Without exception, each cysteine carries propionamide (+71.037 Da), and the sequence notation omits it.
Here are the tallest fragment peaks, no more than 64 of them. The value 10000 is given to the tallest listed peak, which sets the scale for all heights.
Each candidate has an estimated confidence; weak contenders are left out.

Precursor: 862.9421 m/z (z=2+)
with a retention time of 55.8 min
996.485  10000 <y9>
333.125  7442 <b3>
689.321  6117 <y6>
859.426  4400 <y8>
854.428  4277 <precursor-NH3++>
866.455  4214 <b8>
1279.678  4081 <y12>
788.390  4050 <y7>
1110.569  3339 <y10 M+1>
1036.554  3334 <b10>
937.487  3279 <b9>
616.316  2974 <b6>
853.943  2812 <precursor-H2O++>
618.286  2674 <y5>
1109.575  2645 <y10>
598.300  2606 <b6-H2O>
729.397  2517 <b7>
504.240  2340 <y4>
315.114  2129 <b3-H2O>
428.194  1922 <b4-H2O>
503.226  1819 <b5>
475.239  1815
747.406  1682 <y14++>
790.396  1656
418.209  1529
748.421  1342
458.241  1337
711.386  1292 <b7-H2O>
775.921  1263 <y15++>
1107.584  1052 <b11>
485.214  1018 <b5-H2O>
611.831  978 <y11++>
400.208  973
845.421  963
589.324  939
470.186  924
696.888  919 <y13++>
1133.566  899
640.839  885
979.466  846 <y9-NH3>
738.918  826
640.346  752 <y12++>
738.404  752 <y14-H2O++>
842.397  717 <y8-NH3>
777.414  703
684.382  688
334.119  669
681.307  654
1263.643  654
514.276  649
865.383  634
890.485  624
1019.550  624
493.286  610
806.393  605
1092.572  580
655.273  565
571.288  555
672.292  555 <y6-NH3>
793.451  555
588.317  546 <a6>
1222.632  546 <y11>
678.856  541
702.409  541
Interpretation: CGTIGLIHAVANNQDK
Assignment confidence: 0.99
Mods: only the fixed ones
Calculated monoisotopic mass: 1723.8676 Da
Matched intensity: 79%
Protein match: Ubiquitin carboxyl-terminal hydrolase isozyme L1 (UCHL1, P09936)
Protein positions: 90-105
Protein's organism: Homo sapiens
Specificity: one end was not made by the enzyme
Residues the ladder does not order: N13-K16

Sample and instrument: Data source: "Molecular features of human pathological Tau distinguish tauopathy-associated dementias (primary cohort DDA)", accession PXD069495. The biological material was derived from Homo sapiens. Conditions of this sample: material: cerebral cortex; clinical group: chronic traumatic encephalopathy; extract: sarkosyl-insoluble fraction. Digestion of the proteins employed trypsin. MS/MS acquired on timsTOF Pro.